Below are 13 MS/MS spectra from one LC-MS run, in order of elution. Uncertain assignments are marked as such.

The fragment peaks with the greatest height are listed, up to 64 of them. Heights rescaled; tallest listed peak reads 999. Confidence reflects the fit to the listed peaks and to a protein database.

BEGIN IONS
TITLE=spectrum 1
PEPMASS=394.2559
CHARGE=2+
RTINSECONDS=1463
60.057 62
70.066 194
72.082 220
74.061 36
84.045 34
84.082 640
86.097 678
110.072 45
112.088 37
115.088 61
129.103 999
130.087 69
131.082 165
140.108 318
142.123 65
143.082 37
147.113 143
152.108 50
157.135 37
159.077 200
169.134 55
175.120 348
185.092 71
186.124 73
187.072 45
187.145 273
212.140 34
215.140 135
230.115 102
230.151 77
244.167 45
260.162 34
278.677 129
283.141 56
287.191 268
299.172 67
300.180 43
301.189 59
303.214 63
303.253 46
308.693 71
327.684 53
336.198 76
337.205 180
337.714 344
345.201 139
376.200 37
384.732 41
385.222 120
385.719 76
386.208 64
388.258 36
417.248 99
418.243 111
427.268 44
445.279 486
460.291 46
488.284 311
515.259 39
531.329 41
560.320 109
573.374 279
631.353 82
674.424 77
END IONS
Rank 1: LTKGGK[+56.0262]K, 85%
PTMs: propionylation on K6 | Share of listed intensity explained: 52% | Cleavages seen: 5 of 6 | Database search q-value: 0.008
Fragment annotation:
* 129.103 = y1-H2O+
* 86.097 = immonium L/I
* 84.082 = immonium K-NH3
* 445.279 = y4+
* 337.714 = y6++
* 573.374 = y5+
* 187.145 = a2+
* 287.191 = y5++
* 147.113 = y1+
* 215.140 = b2+
* 278.677 = y5-NH3++
* 674.424 = y6+
* 130.087 = y1-NH3+
* 299.172 = int. GGK[+56.0262]
* 427.268 = y4-H2O+
* 74.061 = immonium T
* 388.258 = y3+

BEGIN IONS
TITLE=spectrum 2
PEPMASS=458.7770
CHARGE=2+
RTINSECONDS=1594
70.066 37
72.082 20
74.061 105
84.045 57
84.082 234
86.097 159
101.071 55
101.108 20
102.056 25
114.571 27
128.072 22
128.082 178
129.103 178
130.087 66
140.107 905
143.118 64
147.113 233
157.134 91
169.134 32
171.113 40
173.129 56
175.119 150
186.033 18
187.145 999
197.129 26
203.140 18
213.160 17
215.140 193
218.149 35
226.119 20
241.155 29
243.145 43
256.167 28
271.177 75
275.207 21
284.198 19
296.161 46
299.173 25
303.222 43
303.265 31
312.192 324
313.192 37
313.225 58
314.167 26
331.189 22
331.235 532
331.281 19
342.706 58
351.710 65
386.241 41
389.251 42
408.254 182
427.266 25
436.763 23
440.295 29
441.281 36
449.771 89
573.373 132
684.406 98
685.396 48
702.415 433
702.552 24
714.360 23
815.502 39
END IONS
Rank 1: TLEK[+56.0262]NKK, 70% / TLEKNK[+56.0262]K, 15%
Fragment annotation (best match):
* 187.145 = a2+
* 702.415 = y5+
* 84.082 = immonium K-NH3
* 147.113 = y1+
* 215.140 = b2+
* 408.254 = y6++
* 129.103 = y1-H2O+
* 86.097 = immonium L/I
* 573.373 = y4+
* 74.061 = a1+
* 684.406 = y5-H2O+
* 449.771 = parent-H2O++
* 271.177 = int. K[+56.0262]N-CO
* 130.087 = y1-NH3+
* 351.710 = y5++
* 342.706 = y5-H2O++
* 84.045 = immonium E-H2O
* 685.396 = y5-NH3+
* 243.145 = int. NK
* 389.251 = y3+
* 815.502 = y6+
* 197.129 = b2-H2O+
* 102.056 = immonium E
* 299.173 = int. K[+56.0262]N
* 427.266 = int. K[+56.0262]NK
* 275.207 = y2+
* 101.108 = immonium K

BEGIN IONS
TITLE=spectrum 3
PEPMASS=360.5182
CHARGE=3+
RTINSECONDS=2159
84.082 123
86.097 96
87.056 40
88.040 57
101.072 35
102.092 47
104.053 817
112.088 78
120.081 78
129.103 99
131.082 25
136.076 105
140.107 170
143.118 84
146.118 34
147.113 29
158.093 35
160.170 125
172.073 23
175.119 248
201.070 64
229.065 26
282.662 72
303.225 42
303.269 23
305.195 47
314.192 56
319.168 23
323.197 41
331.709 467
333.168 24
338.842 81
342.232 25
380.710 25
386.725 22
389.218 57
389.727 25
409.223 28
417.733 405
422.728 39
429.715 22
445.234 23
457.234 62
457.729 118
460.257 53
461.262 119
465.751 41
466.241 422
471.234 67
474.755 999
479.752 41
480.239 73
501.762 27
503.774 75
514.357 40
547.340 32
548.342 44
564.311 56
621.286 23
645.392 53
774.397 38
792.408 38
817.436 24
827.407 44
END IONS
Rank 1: MNGDK[+56.0262]FRR, 90%
PTMs: propionylation on K5 | Share of listed intensity explained: 63% | Cleavages seen: 5 of 7 | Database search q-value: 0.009
Fragment annotation:
* 474.755 = y7++
* 104.053 = immonium M
* 331.709 = y4++
* 466.241 = y7-NH3++
* 417.733 = y6++
* 175.119 = y1+
* 461.262 = y3-NH3+
* 112.088 = immonium R-NH3
* 120.081 = immonium F
* 88.040 = immonium D
* 389.218 = y5++
* 314.192 = y2-NH3+
* 465.751 = y7-H2O++
* 323.197 = y4-NH3++
* 87.056 = immonium N
* 158.093 = y1-NH3+
* 409.223 = y6-NH3++
* 229.065 = b2-NH3+
* 380.710 = y5-NH3++
* 817.436 = y6-NH3+
* 172.073 = int. NG

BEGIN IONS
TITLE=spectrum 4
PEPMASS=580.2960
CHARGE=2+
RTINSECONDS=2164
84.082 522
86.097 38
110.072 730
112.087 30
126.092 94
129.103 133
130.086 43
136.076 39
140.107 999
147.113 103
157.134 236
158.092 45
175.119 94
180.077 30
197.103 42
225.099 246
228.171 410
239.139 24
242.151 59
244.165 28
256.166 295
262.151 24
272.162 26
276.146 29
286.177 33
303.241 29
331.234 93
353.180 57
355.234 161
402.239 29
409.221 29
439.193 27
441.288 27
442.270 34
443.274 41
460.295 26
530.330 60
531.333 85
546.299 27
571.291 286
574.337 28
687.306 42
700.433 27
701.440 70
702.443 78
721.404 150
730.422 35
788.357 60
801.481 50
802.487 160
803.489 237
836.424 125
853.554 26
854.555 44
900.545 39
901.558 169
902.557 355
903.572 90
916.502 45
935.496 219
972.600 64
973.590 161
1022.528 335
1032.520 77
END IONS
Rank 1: HSVDFK[+56.0262]QSR, 90%
PTMs: propionylation on K6 | Share of listed intensity explained: 30% | Cleavages seen: 7 of 8 | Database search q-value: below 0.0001
Fragment annotation:
* 110.072 = immonium H
* 1022.528 = y8+
* 571.291 = parent-H2O++
* 225.099 = b2+
* 935.496 = y7+
* 721.404 = y5+
* 836.424 = y6+
* 175.119 = y1+
* 158.092 = y1-NH3+
* 197.103 = a2+
* 112.087 = immonium R-NH3
* 574.337 = y4+
* 439.193 = b4+
* 262.151 = y2+

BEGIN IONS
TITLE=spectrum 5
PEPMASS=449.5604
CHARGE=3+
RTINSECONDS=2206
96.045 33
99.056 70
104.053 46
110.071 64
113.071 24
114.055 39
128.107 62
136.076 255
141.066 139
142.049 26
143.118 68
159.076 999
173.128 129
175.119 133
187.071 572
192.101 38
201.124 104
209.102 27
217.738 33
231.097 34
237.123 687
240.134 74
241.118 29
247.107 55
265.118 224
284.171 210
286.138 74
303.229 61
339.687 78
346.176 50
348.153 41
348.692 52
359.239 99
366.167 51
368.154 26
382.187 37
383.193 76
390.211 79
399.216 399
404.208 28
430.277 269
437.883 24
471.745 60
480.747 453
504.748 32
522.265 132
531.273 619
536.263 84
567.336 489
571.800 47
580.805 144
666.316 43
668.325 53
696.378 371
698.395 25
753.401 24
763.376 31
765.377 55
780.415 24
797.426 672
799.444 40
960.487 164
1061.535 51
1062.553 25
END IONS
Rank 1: DAVTYTEHAK[+56.0262]R, 90%
PTMs: propionylation on K10 | Share of listed intensity explained: 85% | Cleavages seen: 9 of 10 | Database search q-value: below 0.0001
Fragment annotation:
* 159.076 = a2+
* 237.123 = int. TY-CO
* 797.426 = y6+
* 531.273 = y8++
* 187.071 = b2+
* 567.336 = y4+
* 480.747 = y7++
* 399.216 = y6++
* 696.378 = y5+
* 430.277 = y3+
* 136.076 = immonium Y
* 265.118 = int. TY
* 284.171 = y4++
* 960.487 = y7+
* 580.805 = y9++
* 175.119 = y1+
* 522.265 = y8-H2O++
* 173.128 = int. VT-CO
* 201.124 = int. VT
* 359.239 = y2+
* 390.211 = y6-H2O++
* 339.687 = y5-H2O++
* 286.138 = b3+
* 110.071 = immonium H
* 471.745 = y7-H2O++
* 247.107 = int. TY-H2O
* 348.692 = y5++
* 1061.535 = y8+
* 366.167 = int. TYT
* 571.800 = y9-H2O++
* 348.153 = int. TYT-H2O
* 231.097 = int. TE
* 209.102 = int. HA
* 368.154 = int. TEH

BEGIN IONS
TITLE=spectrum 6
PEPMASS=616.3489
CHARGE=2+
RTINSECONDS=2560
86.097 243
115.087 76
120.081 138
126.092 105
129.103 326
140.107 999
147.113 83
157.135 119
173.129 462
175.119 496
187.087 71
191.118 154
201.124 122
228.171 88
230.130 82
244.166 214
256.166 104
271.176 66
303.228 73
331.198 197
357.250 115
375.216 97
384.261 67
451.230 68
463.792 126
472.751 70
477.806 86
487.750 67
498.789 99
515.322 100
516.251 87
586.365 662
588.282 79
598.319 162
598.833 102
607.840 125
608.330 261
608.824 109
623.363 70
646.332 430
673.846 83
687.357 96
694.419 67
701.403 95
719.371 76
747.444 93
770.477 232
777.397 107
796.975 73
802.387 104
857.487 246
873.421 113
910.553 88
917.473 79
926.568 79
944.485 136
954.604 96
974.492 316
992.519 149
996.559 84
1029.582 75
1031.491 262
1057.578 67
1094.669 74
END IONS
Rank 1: AFRGVDNK[+56.0262]IR, 90%
PTMs: propionylation on K8 | Share of listed intensity explained: 33% | Cleavages seen: 5 of 9 | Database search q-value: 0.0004
Fragment annotation:
* 586.365 = y4+
* 175.119 = y1+
* 646.332 = b6+
* 857.487 = y7+
* 86.097 = immonium L/I
* 191.118 = a2+
* 120.081 = immonium F
* 944.485 = b8+
* 607.840 = parent-NH3++
* 498.789 = y8-NH3++
* 375.216 = b3+
* 701.403 = y5+
* 996.559 = y8-NH3+
* 1029.582 = a9+
* 472.751 = b8++
* 1057.578 = b9+
* 271.176 = y2-NH3+

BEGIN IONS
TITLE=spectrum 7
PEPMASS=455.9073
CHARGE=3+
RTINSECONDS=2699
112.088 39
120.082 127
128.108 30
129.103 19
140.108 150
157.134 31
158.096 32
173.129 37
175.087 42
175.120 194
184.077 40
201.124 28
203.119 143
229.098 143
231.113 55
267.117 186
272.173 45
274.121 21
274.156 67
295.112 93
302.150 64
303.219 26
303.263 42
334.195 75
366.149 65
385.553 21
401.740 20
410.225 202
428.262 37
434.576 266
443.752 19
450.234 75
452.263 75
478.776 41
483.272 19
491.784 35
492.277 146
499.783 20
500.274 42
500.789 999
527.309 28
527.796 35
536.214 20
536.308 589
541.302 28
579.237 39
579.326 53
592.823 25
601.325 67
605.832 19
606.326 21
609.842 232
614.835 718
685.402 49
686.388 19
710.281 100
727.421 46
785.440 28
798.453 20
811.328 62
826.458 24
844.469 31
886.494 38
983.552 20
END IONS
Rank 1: M[+15.9949]FAPTK[+56.0262]TWRR, 90%
PTMs: oxidation on M1 and propionylation on K6 | Share of listed intensity explained: 59% | Cleavages seen: 6 of 9 | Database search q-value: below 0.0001
Fragment annotation:
* 500.789 = y7++
* 536.308 = y8++
* 434.576 = parent-CH4SO+++
* 609.842 = y9++
* 175.120 = y1+
* 267.117 = a2+
* 492.277 = y7-NH3++
* 120.082 = immonium F
* 295.112 = b2+
* 452.263 = y6++
* 450.234 = parent-NH3+++
* 334.195 = y7+++
* 601.325 = y4-NH3+
* 366.149 = b3+
* 302.150 = b3-CH4SO+
* 231.113 = b2-CH4SO+
* 500.274 = y3-NH3+
* 112.088 = immonium R-NH3
* 886.494 = y6-NH3+
* 527.796 = y8-NH3++
* 491.784 = y7-H2O++
* 785.440 = y5-NH3+
* 826.458 = int. PTK[+56.0262]TWR
* 983.552 = y7-NH3+
* 401.740 = y5++
* 443.752 = y6-NH3++

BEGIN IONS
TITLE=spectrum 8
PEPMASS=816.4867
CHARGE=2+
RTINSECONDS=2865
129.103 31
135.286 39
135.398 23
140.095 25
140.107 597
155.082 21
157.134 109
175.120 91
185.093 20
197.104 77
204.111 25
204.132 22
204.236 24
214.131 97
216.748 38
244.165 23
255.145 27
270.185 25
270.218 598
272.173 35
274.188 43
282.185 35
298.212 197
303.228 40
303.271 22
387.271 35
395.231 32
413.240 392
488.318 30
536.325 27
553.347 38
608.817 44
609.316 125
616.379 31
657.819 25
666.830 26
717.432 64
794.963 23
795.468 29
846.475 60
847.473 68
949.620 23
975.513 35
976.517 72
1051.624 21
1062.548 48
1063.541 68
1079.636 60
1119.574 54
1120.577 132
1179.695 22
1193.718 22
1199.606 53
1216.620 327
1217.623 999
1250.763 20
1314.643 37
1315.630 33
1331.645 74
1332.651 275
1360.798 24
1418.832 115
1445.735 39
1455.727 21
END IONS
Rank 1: GRPAATEVK[+56.0262]IPK[+56.0262]PR, 40%
Fragment annotation:
* 1418.832 = y12+
* 214.131 = b2+
* 175.120 = y1+
* 197.104 = b2-NH3+
* 1079.636 = b10+
* 553.347 = y4+
* 272.173 = y2+
* 255.145 = y2-NH3+
* 536.325 = y4-NH3+
* 1360.798 = b12+
* 949.620 = y7+
* 1179.695 = y9+
* 1051.624 = a10+
* 1250.763 = y10+

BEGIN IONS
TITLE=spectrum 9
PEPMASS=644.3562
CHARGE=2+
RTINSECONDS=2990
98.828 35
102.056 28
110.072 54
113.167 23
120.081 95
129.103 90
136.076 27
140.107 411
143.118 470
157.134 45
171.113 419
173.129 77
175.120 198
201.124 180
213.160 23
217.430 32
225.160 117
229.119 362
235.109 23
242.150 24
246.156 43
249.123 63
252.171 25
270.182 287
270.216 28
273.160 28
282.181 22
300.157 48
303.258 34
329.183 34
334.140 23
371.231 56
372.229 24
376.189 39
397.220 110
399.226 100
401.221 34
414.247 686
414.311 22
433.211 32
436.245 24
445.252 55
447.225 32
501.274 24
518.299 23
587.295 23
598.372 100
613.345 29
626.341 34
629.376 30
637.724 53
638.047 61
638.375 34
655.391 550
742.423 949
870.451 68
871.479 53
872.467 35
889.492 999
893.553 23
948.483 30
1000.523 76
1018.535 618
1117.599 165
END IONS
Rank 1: GIVEFSGK[+56.0262]PAAR, 90%
PTMs: propionylation on K8 | Share of listed intensity explained: 80% | Cleavages seen: 9 of 11 | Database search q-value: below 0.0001
Fragment annotation:
* 889.492 = y8+
* 742.423 = y7+
* 414.247 = y4+
* 1018.535 = y9+
* 655.391 = y6+
* 143.118 = a2+
* 171.113 = b2+
* 229.119 = int. VE
* 270.182 = b3+
* 175.120 = y1+
* 201.124 = int. VE-CO
* 1117.599 = y10+
* 397.220 = y4-NH3+
* 399.226 = b4+
* 598.372 = y5+
* 120.081 = immonium F
* 1000.523 = y9-H2O+
* 371.231 = a4+
* 445.252 = y8++
* 871.479 = y8-H2O+
* 246.156 = y2+
* 376.189 = int. VEF
* 872.467 = y8-NH3+
* 329.183 = int. SGK[+56.0262]
* 102.056 = immonium E
* 252.171 = b3-H2O+
* 436.245 = y8-H2O++
* 242.150 = int. GK[+56.0262]
* 213.160 = int. IV
* 235.109 = int. FS
* 282.181 = int. K[+56.0262]P

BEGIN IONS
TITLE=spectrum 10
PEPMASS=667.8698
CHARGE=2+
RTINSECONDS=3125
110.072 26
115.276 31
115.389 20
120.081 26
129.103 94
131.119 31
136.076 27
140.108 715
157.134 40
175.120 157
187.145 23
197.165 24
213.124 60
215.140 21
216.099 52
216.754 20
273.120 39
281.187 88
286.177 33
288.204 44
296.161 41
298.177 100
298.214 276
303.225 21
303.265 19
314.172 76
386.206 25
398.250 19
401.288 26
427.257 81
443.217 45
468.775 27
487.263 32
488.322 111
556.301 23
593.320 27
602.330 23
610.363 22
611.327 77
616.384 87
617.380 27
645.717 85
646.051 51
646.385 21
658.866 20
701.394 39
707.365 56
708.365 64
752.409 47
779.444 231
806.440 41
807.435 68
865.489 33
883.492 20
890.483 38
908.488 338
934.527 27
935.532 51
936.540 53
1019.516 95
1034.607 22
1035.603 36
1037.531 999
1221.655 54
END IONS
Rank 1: LK[+56.0262]EEYQSLIR, 90%
PTMs: propionylation on K2 | Share of listed intensity explained: 58% | Cleavages seen: 9 of 9 | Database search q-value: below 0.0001
Fragment annotation:
* 1037.531 = y8+
* 908.488 = y7+
* 298.214 = b2+
* 779.444 = y6+
* 175.120 = y1+
* 488.322 = y4+
* 1019.516 = y8-H2O+
* 281.187 = b2-NH3+
* 616.384 = y5+
* 427.257 = b3+
* 611.327 = y9++
* 314.172 = int. K[+56.0262]E
* 1221.655 = y9+
* 216.099 = int. QS
* 443.217 = int. K[+56.0262]EE
* 288.204 = y2+
* 296.161 = int. K[+56.0262]E-H2O
* 890.483 = y7-H2O+
* 286.177 = int. K[+56.0262]E-CO
* 136.076 = immonium Y
* 401.288 = y3+
* 556.301 = b4+
* 602.330 = y9-H2O++
* 658.866 = parent-H2O++

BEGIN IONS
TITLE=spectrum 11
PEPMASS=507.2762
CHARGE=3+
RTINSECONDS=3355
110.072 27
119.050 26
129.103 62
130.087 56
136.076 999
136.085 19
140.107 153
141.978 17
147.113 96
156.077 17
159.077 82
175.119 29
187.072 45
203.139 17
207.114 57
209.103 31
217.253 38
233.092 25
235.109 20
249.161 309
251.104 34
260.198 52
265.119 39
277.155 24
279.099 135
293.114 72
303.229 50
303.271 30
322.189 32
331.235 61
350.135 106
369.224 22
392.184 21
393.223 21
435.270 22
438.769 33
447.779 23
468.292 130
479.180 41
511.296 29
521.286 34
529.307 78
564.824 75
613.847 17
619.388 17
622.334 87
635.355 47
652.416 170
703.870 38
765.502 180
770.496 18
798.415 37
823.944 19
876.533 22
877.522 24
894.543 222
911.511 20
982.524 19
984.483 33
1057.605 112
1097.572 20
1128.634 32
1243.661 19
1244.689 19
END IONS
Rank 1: LYDAYELK[+56.0262]HALK, 90%
PTMs: propionylation on K8 | Share of listed intensity explained: 83% | Cleavages seen: 11 of 11 | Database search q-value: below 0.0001
Fragment annotation:
* 136.076 = immonium Y
* 249.161 = a2+
* 894.543 = y7+
* 765.502 = y6+
* 652.416 = y5+
* 279.099 = int. YD
* 468.292 = y4+
* 1057.605 = y8+
* 350.135 = int. YDA
* 147.113 = y1+
* 622.334 = y10++
* 159.077 = int. DA-CO
* 529.307 = y8++
* 564.824 = y9++
* 293.114 = int. YE
* 129.103 = y1-H2O+
* 331.235 = y3+
* 207.114 = int. AY-CO
* 130.087 = y1-NH3+
* 260.198 = y2+
* 187.072 = int. DA
* 479.180 = int. DAYE
* 265.119 = int. YE-CO
* 703.870 = y11++
* 251.104 = int. YD-CO
* 438.769 = y7-H2O++
* 322.189 = int. K[+56.0262]H
* 1128.634 = y9+
* 209.103 = int. HA
* 110.072 = immonium H
* 277.155 = b2+
* 877.522 = y7-NH3+
* 447.779 = y7++
* 435.270 = int. LK[+56.0262]H
* 876.533 = y7-H2O+
* 392.184 = b3+
* 393.223 = int. K[+56.0262]HA
* 235.109 = int. AY
* 1243.661 = y10+

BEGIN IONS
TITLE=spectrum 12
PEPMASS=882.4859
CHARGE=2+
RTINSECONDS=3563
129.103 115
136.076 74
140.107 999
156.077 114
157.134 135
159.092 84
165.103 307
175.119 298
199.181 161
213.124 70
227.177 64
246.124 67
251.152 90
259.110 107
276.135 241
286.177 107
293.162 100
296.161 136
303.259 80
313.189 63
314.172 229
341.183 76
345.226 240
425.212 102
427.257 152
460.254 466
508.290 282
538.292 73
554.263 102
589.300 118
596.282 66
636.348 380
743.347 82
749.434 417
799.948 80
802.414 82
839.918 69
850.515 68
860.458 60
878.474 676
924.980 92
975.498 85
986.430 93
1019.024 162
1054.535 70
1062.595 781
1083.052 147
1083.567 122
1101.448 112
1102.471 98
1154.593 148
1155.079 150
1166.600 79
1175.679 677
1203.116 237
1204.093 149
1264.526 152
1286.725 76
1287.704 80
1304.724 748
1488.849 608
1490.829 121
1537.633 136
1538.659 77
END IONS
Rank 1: FQK[+56.0262]ELK[+56.0262]EIQYGIR, 90%
PTMs: propionylation on K3 and propionylation on K6 | Share of listed intensity explained: 57% | Cleavages seen: 10 of 12 | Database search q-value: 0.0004
Fragment annotation:
* 1062.595 = y8+
* 1304.724 = y10+
* 1175.679 = y9+
* 878.474 = y7+
* 1488.849 = y11+
* 460.254 = b3+
* 749.434 = y6+
* 636.348 = y5+
* 175.119 = y1+
* 508.290 = y4+
* 276.135 = b2+
* 345.226 = y3+
* 314.172 = int. K[+56.0262]E
* 427.257 = int. K[+56.0262]EL
* 296.161 = int. K[+56.0262]E-H2O
* 589.300 = b4+
* 259.110 = b2-NH3+
* 286.177 = int. K[+56.0262]E-CO
* 1287.704 = y10-NH3+
* 799.948 = y12-H2O++
* 1286.725 = y10-H2O+
* 136.076 = immonium Y
* 313.189 = int. QK[+56.0262]
* 860.458 = y7-H2O+

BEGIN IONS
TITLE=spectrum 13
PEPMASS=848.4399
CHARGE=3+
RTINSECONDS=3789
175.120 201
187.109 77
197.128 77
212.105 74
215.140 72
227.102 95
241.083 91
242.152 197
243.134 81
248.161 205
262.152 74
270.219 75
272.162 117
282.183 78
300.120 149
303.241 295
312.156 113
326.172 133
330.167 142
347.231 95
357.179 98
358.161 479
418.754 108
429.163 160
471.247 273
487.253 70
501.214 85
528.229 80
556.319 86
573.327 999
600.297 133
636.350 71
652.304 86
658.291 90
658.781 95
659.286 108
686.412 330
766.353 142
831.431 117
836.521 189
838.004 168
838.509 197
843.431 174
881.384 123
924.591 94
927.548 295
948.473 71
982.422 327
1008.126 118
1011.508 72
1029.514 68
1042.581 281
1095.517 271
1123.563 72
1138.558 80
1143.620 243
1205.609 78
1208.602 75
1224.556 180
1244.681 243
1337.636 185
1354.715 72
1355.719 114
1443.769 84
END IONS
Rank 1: SALQSINEWAAQTTDGK[+56.0262]LPEVTK, 90%
PTMs: propionylation on K17 | Share of listed intensity explained: 41% | Cleavages seen: 13 of 22 | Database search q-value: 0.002
Fragment annotation:
* 573.327 = y5+
* 686.412 = y6+
* 927.548 = y8+
* 1042.581 = y9+
* 1244.681 = y11+
* 1143.620 = y10+
* 248.161 = y2+
* 843.431 = b8+
* 330.167 = int. EVT
* 326.172 = int. PEV
* 272.162 = b3+
* 1355.719 = y12-NH3+
* 312.156 = int. EVT-H2O
* 357.179 = int. INE
* 347.231 = y3+
* 501.214 = int. NEWA
* 1443.769 = y13+
* 1011.508 = b9-H2O+
* 1354.715 = y12-H2O+
* 487.253 = b5+
* 1029.514 = b9+

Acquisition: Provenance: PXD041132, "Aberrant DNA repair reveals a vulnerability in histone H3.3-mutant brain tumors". This one is from Homo sapiens. Proteins were subjected to digestion with trypsin. Acquisition details: instrument Q Exactive HF, fragmentation HCD.